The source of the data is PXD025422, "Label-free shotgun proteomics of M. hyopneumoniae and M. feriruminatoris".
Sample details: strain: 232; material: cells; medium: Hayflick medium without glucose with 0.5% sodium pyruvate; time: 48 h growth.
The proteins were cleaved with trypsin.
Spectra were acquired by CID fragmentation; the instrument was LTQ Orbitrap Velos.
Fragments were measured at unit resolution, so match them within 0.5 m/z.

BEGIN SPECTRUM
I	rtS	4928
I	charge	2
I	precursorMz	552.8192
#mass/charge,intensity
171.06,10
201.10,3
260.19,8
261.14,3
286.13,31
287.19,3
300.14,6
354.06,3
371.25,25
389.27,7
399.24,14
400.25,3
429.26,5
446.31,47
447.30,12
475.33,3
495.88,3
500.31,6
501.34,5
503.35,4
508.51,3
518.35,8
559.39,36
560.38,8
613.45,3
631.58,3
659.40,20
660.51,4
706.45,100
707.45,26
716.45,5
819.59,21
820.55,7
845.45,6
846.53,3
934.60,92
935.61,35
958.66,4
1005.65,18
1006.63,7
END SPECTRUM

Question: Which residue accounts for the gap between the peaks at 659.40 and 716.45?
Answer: With a residue mass of 57.02, glycine (G) matches the gap of 57.05.

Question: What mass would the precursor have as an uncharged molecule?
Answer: 1103.624 Da, where the mass equals 2 times (m/z − 1.00728).

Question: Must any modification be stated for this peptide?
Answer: No, none to report.

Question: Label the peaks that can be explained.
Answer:
260.19 → y_2 +LK
389.27 → y_3 +E
446.31 → y_4 +G
559.39 → y_5 +I
706.45 → y_6 +F
819.59 → y_7 +L
934.60 → y_8 +D
1005.65 → y_9 +A
503.35 → y_9++
171.06 → b_2 +VA
286.13 → b_3 +D
399.24 → b_4 +L
659.40 → b_6 +FI
716.45 → b_7 +G
845.45 → b_8 +E
958.66 → b_9 +L
429.26 → y_4-NH3
518.35 → a_5
371.25 → a_4 or y_3-H2O
400.25 → b_4 isotope
447.30 → y_4 isotope
560.38 → y_5 isotope
660.51 → b_6 isotope
707.45 → y_6 isotope
820.55 → y_7 isotope
846.53 → b_8 isotope
935.61 → y_8 isotope
1006.63 → y_9 isotope

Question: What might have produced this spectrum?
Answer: VADLFIGELK, 99%

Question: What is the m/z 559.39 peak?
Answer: The peak at m/z 559.39 comes from y_5, that is, the last 5 residues (IGELK), charge 1+.

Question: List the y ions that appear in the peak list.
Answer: y2, y3, y4, y5, y6, y7, y8 and y9.